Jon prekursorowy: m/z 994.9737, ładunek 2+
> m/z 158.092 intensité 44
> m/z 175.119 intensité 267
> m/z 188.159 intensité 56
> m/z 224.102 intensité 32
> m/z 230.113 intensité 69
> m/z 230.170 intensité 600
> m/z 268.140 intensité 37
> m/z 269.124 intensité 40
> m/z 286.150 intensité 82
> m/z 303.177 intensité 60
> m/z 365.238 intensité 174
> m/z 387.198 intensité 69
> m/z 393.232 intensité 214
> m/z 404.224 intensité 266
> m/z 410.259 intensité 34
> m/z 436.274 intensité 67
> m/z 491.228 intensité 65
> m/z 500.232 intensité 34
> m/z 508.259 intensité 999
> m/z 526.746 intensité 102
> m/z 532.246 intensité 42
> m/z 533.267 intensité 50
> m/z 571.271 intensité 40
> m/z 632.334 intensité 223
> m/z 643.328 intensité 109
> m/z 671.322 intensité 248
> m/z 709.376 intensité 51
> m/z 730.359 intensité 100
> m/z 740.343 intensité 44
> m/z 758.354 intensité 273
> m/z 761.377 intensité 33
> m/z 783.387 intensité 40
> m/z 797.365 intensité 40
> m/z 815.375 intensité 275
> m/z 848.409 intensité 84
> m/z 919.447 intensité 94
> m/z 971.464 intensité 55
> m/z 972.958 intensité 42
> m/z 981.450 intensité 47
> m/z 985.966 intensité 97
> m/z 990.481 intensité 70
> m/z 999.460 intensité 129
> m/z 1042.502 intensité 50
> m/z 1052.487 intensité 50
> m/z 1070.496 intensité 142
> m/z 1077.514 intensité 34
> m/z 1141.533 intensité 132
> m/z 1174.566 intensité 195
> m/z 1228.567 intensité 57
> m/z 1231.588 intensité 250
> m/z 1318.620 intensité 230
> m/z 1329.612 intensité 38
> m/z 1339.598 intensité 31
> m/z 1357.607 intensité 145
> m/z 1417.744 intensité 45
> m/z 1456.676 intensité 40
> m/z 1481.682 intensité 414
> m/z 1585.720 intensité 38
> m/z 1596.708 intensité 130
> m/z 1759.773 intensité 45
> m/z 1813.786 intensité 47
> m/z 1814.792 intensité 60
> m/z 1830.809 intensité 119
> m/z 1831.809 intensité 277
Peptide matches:
#1 (tmt)-YDYSGPSAASEVETQR, very strong
Formula: C82[13C]4H130N21[15N]O32; Calculated monoisotopic mass: 1987.9326 Da; Mass error: +0.1 ppm; Matched intensity: 84%; Bonds covered: 15 of 15; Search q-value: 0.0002; Residues whose order the peaks leave open: none
Ions assigned: {"508.259": "b(2)", "230.170": "whole tag", "1481.682": "y(14)", "815.375": "b(5)", "758.354": "b(4)", "175.119": "y(1)", "404.224": "y(3)", "1231.588": "y(12)", "671.322": "b(3)", "1318.620": "y(13)", "632.334": "y(5)", "393.232": "b(1)", "1174.566": "y(11)", "365.238": "a(1)", "1357.607": "b(11)", "1070.496": "b(8)", "1141.533": "b(9)", "1596.708": "y(15)", "999.460": "b(7)", "643.328": "a(3)", "730.359": "a(4)", "985.966": "precursor-H2O++", "919.447": "y(8)", "848.409": "y(7)", "286.150": "y(2)-NH3", "990.481": "y(9)", "387.198": "y(3)-NH3", "230.113": "int(TQ)", "303.177": "y(2)", "1228.567": "b(10)", "971.464": "a(7)", "1042.502": "a(8)", "533.267": "y(4)", "1052.487": "b(8)-H2O", "981.450": "b(7)-H2O", "158.092": "y(1)-NH3", "740.343": "b(4)-H2O", "1456.676": "b(12)", "797.365": "b(5)-H2O", "1585.720": "b(13)", "1329.612": "a(11)", "1077.514": "y(10)", "761.377": "y(6)", "1339.598": "b(11)-H2O"}

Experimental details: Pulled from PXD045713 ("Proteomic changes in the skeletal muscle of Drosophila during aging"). The sample was taken from Drosophila melanogaster. Recorded for this sample: run type: fraction series; strain: w1118; material: thorax (skeletal muscle), male; mixed conditions: age 1 week and 8 weeks; fraction: 1. Proteolysis was carried out with trypsin. Mass spectrometer Orbitrap Fusion, fragmentation HCD.